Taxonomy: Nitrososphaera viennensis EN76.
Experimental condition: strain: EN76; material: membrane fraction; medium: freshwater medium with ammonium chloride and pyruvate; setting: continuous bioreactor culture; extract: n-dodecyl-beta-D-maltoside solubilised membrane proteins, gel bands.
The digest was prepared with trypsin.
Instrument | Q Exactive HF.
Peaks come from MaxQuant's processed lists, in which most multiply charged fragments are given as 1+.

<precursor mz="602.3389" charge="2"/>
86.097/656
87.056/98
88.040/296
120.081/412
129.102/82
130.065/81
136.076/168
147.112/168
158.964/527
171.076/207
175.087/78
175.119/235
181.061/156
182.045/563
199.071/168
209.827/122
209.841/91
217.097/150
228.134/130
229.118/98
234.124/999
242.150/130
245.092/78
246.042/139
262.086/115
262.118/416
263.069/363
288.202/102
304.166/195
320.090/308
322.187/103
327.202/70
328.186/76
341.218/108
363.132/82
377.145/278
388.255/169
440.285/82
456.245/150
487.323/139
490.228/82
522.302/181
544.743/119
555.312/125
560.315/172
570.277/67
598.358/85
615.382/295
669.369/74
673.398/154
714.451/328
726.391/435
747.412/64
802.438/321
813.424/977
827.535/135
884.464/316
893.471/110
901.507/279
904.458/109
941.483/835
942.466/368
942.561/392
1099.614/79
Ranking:
- NFDLVQVLQK: 0.99
Calculated monoisotopic mass: 1202.6659 Da | Backbone bonds with an ion: 7 of 9 | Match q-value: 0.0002 | Protein: Uncharacterized protein (NVIE_005220, A0A060HGJ7) | Observed mass: 1202.663 Da | Stretches of unproven order: N1-F2, L8-Q9
Peak identities:
  147.112 y1
  388.255 y3
  487.323 y4
  615.382 y5
  714.451 y6
  827.535 y7
  942.561 y8
  262.118 b2
  377.145 b3
  490.228 b4
  129.102 y1-H2O
  598.358 y5-NH3
  245.092 b2-NH3
  87.056 a1
  234.124 a2
  327.202 internal VQV
  328.186 internal DLV
  341.218 internal LVQ
  440.285 internal LVQV
  456.245 internal DLVQ
  86.097 imm L/I
  88.040 imm D
  120.081 imm F